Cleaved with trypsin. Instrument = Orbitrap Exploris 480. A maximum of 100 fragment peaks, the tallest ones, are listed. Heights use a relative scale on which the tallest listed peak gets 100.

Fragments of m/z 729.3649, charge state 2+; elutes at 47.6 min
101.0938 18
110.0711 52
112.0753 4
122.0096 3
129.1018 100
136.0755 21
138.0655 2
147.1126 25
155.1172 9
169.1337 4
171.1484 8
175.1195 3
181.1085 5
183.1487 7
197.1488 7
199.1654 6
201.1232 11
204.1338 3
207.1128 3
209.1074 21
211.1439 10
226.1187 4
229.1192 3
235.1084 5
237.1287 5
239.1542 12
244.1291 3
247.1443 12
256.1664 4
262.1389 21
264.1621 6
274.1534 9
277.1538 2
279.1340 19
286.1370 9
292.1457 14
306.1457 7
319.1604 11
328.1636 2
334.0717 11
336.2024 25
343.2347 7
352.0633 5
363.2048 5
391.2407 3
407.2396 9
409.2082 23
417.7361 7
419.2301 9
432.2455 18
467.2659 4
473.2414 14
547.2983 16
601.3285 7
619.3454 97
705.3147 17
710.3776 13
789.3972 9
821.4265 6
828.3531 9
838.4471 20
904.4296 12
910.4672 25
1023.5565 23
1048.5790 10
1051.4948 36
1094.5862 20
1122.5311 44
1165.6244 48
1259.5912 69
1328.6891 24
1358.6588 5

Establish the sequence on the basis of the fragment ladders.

Neutral precursor mass: 1456.715 Da, from m/z 729.3649 at charge 2+.

y ladder from the C-terminus, baseline water + proton = 19.018:
y1 147.1126: +128.0948 = K
y2 262.1389: +115.0263 = D
y3 319.1604: +57.0215 = G
y4 432.2455: +113.0851 = L/I
y? 789.3972: +357.1517 = a gap, not read here
y? 904.4296: +115.0324 = D
y? 1051.4948: +147.0652 = F
y? 1122.5311: +71.0363 = A
y? 1259.5912: +137.0601 = H
y? 1358.6588: +99.0676 = V
MH+ minus the last y ion: 99.06 = V

b series, N-terminal end first, starting from the mass of a proton (1.007):
b? 336.2024: +335.1951 = a gap, not read here
b? 407.2396: +71.0372 = A

These singly charged ions give only part of the sequence: VVHAFD(357.1517 Da)LGDK. Mass does not tell L from I, so L stands for either.

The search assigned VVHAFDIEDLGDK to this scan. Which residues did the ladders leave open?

357.1517 Da is IED, whose residues add up to 357.154.
The whole peptide comes to 1456.720 Da, against 1456.715 measured.

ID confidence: secure, 99%
Fragment assignments: immonium H 110.0711, y1-H2O 129.1018, y1 147.1126, a2 171.1484, y2-H2O 244.1291, y2 262.1389, int. DLG 286.1370, y3 319.1604, b3 336.2024, b4 407.2396, y4 432.2455, y7 789.3972, y8 904.4296, y9 1051.4948, y10 1122.5311, y11 1259.5912, y12 1358.6588